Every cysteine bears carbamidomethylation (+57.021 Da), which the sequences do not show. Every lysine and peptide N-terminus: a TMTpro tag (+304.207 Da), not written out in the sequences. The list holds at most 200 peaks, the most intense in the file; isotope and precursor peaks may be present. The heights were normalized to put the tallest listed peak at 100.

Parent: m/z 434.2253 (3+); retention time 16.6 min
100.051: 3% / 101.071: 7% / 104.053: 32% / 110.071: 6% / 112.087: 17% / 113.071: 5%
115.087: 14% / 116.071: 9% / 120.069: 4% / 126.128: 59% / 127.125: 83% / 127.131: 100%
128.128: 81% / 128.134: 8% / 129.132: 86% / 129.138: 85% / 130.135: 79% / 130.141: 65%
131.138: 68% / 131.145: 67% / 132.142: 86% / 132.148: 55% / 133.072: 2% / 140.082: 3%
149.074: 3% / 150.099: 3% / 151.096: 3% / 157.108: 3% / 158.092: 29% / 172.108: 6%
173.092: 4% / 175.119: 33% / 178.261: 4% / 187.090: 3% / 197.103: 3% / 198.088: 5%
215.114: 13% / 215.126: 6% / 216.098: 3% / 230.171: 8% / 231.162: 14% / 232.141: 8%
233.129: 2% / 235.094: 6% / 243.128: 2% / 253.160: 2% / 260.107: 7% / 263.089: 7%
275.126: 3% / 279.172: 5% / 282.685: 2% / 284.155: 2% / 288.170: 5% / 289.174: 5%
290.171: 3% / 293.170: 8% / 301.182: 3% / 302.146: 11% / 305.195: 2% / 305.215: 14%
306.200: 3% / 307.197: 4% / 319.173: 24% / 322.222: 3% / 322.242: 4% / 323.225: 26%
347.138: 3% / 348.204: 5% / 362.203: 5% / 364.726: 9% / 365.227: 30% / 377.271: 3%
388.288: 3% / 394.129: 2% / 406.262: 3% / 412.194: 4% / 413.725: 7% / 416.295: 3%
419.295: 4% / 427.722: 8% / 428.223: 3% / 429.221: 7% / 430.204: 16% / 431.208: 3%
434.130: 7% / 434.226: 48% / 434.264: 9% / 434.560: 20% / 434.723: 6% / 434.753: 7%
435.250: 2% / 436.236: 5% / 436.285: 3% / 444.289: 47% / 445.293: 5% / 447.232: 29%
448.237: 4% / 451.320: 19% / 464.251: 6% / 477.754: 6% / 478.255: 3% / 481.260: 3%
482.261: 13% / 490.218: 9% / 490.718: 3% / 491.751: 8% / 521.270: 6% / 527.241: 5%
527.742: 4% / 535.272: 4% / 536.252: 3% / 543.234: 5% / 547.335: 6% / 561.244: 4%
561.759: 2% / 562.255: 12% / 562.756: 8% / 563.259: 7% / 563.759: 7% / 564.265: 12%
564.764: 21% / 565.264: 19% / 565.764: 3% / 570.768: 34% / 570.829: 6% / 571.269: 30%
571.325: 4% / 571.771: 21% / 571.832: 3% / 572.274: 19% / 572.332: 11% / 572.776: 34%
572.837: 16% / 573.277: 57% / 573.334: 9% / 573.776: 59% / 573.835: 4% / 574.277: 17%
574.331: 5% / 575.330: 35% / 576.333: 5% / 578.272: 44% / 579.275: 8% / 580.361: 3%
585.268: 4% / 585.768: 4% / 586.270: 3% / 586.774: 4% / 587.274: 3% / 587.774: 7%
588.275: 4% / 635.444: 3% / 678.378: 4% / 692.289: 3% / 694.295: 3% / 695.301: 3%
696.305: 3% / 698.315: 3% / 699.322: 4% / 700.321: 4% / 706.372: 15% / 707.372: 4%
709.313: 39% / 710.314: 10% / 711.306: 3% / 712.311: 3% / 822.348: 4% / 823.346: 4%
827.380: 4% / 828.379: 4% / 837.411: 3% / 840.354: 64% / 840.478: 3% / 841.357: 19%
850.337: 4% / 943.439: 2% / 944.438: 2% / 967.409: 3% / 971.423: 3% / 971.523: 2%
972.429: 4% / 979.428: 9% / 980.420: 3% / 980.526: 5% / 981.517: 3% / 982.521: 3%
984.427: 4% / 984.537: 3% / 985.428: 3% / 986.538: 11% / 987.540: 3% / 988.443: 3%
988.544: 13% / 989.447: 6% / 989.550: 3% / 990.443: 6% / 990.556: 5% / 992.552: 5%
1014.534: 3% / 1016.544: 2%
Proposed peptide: RMMMQSGR [very strong, 99%]
Modifications: only the fixed ones; Elemental formula: C45[13C]7H94N16[15N]2O14S3; Calculated mass: 1299.6535 Da; Mass error: +0.5 ppm; Explained intensity: 59%; Observed mass: 1299.654 Da
Fragment assignments:
| m/z | ion |
|---|---|
| 127.131 | tag reporter |
| 129.132 | tag reporter |
| 132.142 | tag reporter |
| 129.138 | tag reporter |
| 127.125 | tag reporter |
| 128.128 | tag reporter |
| 130.135 | tag reporter |
| 131.138 | tag reporter |
| 131.145 | tag reporter |
| 130.141 | tag reporter |
| 840.354 | y(7) |
| 126.128 | tag reporter |
| 132.148 | tag reporter |
| 434.226 | precursor^3+ |
| 578.272 | y(5) |
| 709.313 | y(6) |
| 575.330 | b(2)-NH3 |
| 175.119 | y(1) |
| 104.053 | imm. M |
| 447.232 | y(4) |
| 158.092 | y(1)-NH3 |
| 319.173 | y(3) |
| 434.560 | precursor^3+ 13C |
| 841.357 | y(7) 13C |
| 112.087 | imm. R-NH3 |
| 430.204 | y(4)-NH3 |
| 706.372 | b(3)-NH3 |
| 231.162 | b(1)^2+ |
| 305.215 | whole tag |
| 215.114 | y(2)-NH3 |
| 302.146 | y(3)-NH3 |
| 710.314 | y(6) 13C |
| 232.141 | y(2) |
| 579.275 | y(5) 13C |
| 491.751 | b(5)^2+ |
| 427.722 | b(4)^2+ |
| 128.134 | tag reporter |
| 429.221 | y(4)-H2O |
| 101.071 | imm. Q |
| 362.203 | b(3)^2+ |
| 288.170 | b(2)-NH3^2+ |
| 576.333 | b(2)-NH3 13C |
| 822.348 | y(7)-H2O |
| 535.272 | b(6)^2+ |
| 561.244 | y(5)-NH3 |
| 823.346 | y(7)-H2O 13C |
| 448.237 | y(4) 13C |
| 707.372 | b(3)-NH3 13C |
| 157.108 | y(1)-H2O |
| 428.223 | b(4)^2+ 13C |
| 347.138 | MQS internal |
| 837.411 | b(4)-NH3 |
| 431.208 | y(4)-NH3 13C |
| 692.289 | y(6)-NH3 |
| 394.129 | MMM internal |

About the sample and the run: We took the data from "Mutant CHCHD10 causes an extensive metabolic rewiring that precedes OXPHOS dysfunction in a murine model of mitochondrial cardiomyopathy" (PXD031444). The biological material was derived from Mus musculus. Digested with trypsin. Instrument = Orbitrap Fusion Lumos; fragmentation = HCD.